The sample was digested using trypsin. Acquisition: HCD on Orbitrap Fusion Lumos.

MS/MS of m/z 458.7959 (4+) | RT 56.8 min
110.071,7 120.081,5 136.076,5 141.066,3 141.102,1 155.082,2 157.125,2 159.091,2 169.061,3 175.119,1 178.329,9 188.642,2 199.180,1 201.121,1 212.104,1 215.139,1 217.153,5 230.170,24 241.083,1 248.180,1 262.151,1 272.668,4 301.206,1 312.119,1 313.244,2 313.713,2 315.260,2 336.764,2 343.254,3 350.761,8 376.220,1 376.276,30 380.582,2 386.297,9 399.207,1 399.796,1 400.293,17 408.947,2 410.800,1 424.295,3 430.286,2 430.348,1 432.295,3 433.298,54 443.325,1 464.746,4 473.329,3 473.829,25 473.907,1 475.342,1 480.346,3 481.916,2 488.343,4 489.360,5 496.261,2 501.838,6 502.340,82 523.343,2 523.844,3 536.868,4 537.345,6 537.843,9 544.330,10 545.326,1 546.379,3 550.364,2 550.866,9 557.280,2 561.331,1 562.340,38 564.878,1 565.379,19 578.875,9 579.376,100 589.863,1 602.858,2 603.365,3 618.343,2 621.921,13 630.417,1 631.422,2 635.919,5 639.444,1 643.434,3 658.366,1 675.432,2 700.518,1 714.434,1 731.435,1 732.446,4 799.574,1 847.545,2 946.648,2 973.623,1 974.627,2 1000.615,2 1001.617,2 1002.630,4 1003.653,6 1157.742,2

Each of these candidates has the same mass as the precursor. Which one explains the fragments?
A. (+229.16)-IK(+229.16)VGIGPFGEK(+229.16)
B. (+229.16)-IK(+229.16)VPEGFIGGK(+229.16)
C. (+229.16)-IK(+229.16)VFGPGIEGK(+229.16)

C.

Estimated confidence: 99%
Fragment assignments: 120.081 [imm F], 155.082 [internal-GP], 188.642 [y1++], 212.104 [internal-GPG], 217.153 [y2++], 230.170 [cleaved tag], 272.668 [y3-H2O++], 315.260 [a1], 343.254 [b1], 350.761 [b2++], 376.276 [y1], 400.293 [b3++], 433.298 [y2], 473.829 [b4++], 502.340 [b5++], 544.330 [y3-H2O], 550.866 [b6++], 562.340 [y3], 579.376 [b7++], 635.919 [b8++], 700.518 [b2], 714.434 [y5-H2O], 732.446 [y5], 799.574 [b3], 946.648 [b4], 1157.742 [b7]